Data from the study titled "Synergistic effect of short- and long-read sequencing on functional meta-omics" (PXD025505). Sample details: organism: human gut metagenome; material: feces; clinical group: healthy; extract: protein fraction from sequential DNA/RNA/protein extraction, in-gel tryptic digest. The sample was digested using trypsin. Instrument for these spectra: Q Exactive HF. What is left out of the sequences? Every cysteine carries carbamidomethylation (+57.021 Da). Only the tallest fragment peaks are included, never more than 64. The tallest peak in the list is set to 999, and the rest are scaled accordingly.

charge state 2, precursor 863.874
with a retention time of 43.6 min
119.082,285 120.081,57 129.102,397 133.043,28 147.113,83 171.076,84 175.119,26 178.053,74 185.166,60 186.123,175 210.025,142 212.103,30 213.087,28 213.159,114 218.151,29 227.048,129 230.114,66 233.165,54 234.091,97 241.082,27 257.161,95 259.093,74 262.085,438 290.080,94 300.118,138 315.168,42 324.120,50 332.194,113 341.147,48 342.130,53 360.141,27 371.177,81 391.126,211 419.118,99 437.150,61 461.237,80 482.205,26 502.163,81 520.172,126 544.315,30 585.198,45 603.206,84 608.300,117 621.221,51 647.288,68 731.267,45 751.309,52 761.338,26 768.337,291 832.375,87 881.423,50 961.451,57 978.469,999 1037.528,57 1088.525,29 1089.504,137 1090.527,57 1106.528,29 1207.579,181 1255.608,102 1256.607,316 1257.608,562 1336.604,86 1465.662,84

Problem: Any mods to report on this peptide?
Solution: No.

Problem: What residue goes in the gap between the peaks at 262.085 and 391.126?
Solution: Peak-to-peak difference 129.041; matches glutamate (E), residue mass 129.043.

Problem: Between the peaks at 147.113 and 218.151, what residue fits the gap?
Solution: The gap is 71.038, which matches alanine (A), residue mass 71.037.

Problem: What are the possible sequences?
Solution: TCEETQPICFENAK (very strong)

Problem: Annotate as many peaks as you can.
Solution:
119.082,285 [n/a] 120.081,57 [imm. F] 129.102,397 [y1-18] 133.043,28 [imm. C(cam)] 147.113,83 [y1] 171.076,84 [n/a] 175.119,26 [n/a] 178.053,74 [n/a] 185.166,60 [n/a] 186.123,175 [n/a] 210.025,142 [n/a] 212.103,30 [int. TQ-18] 213.087,28 [n/a] 213.159,114 [n/a] 218.151,29 [y2] 227.048,129 [n/a] 230.114,66 [int. TQ] 233.165,54 [n/a] 234.091,97 [a2] 241.082,27 [int. EE-18] 257.161,95 [n/a] 259.093,74 [int. EE] 262.085,438 [b2] 290.080,94 [int. CE] 300.118,138 [n/a] 315.168,42 [y3-17] 324.120,50 [n/a] 332.194,113 [y3] 341.147,48 [n/a] 342.130,53 [int. EET-18] 360.141,27 [int. EET] 371.177,81 [int. PIC] 391.126,211 [b3] 419.118,99 [n/a] 437.150,61 [int. CFE] 461.237,80 [y4] 482.205,26 [n/a] 502.163,81 [b4-18] 520.172,126 [b4] 544.315,30 [n/a] 585.198,45 [n/a] 603.206,84 [b5-18] 608.300,117 [y5] 621.221,51 [b5] 647.288,68 [int. PICFE] 731.267,45 [b6-18] 751.309,52 [y6-17] 761.338,26 [n/a] 768.337,291 [y6] 832.375,87 [n/a] 881.423,50 [y7] 961.451,57 [y8-17] 978.469,999 [y8] 1037.528,57 [n/a] 1088.525,29 [y9-18] 1089.504,137 [y9-17] 1090.527,57 [n/a] 1106.528,29 [y9] 1207.579,181 [y10] 1255.608,102 [n/a] 1256.607,316 [n/a] 1257.608,562 [n/a] 1336.604,86 [y11] 1465.662,84 [y12]

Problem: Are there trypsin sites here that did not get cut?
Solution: Zero.

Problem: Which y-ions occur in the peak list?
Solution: y1, y2, y3, y4, y5, y6, y7, y8, y9, y10, y11 and y12.

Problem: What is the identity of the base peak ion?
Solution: m/z 978.469: y8, the last 8 residues (PICFENAK), charge 1+.